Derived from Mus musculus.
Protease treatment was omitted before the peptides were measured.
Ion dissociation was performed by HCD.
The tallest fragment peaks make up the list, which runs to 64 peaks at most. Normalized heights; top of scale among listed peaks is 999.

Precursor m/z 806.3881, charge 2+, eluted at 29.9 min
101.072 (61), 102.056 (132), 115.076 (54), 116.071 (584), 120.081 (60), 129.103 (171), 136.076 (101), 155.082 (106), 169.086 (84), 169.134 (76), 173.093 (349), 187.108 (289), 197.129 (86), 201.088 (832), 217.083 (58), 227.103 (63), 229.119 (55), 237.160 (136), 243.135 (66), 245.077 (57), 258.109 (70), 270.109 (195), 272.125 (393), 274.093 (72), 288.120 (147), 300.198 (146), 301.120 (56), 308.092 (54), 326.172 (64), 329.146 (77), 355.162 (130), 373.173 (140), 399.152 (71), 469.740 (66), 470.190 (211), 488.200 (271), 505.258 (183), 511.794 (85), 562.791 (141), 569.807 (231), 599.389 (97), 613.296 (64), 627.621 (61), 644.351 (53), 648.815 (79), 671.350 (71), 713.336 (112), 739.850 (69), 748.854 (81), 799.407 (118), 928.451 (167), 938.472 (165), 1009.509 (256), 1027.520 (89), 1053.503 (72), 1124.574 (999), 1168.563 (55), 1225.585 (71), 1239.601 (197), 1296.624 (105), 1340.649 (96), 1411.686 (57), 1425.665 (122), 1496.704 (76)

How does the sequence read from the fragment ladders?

The precursor ion (m/z 806.3881, charge 2+) has a neutral mass of 1610.762 Da.

y ladder from the C-terminus, baseline water + proton = 19.018:
y1 116.071: +97.053 = P
y2 187.108: +71.037 = A
y(n) 671.350: +484.242 = a gap that this step does not resolve
y(n) 799.407: +128.057 = Q
y(n) 928.451: +129.044 = E
y(n) 1027.520: +99.069 = V
y(n) 1124.574: +97.054 = P
y(n) 1239.601: +115.027 = D
y(n) 1340.649: +101.048 = T
y(n) 1411.686: +71.037 = A
The gap from the last y ion to the whole peptide (MH+) is 200.08, which corresponds to a gap consistent with A + E

We read the b series from the N-terminus, starting from a proton (1.007):
b2 201.088: +200.081 = a gap consistent with A + E, or C + P
b3 272.125: +71.037 = A
b4 373.173: +101.048 = T
b5 488.200: +115.027 = D
b(n) 1168.563: +680.363 = a gap that this step does not resolve
b(n) 1296.624: +128.061 = Q
b(n) 1425.665: +129.041 = E
b(n) 1496.704: +71.039 = A
Delta mass, final b ion to full peptide (MH+ minus water): 97.05 = P

From b 1168.563, y 671.350 and the neutral mass: 227.14 = a gap consistent with A + R, or L/I + N, or Q + V

Sequence with mass gaps: [200.081 Da]ATDPVEQ[227.14 Da]QEAP.

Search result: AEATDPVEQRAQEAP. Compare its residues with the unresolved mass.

- AE: calculated 200.080, observed 200.081
- RA: calculated 227.138, observed 227.14
Total: 1610.754 Da calculated, 1610.762 Da from the precursor.

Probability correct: 99%
Annotation: [(116.071, "y1"), (187.108, "y2"), (671.350, "y6"), (799.407, "y7"), (928.451, "y8"), (1027.520, "y9"), (1124.574, "y10"), (562.791, "y10++"), (1239.601, "y11"), (1340.649, "y12"), (1411.686, "y13"), (201.088, "b2"), (272.125, "b3"), (373.173, "b4"), (488.200, "b5"), (1168.563, "b11"), (1296.624, "b12"), (648.815, "b12++"), (1425.665, "b13"), (713.336, "b13++"), (1496.704, "b14"), (748.854, "b14++"), (1009.509, "y9-H2O"), (505.258, "y9-H2O++"), (355.162, "b4-H2O"), (470.190, "b5-H2O"), (739.850, "b14-H2O++"), (173.093, "a2"), (169.134, "PV-CO internal"), (197.129, "PV internal"), (217.083, "TD internal"), (229.119, "VE internal"), (258.109, "EQ internal"), (270.109, "ATD-H2O internal"), (288.120, "ATD internal"), (326.172, "PVE internal"), (329.146, "AQE internal"), (101.072, "imm Q"), (102.056, "imm E")]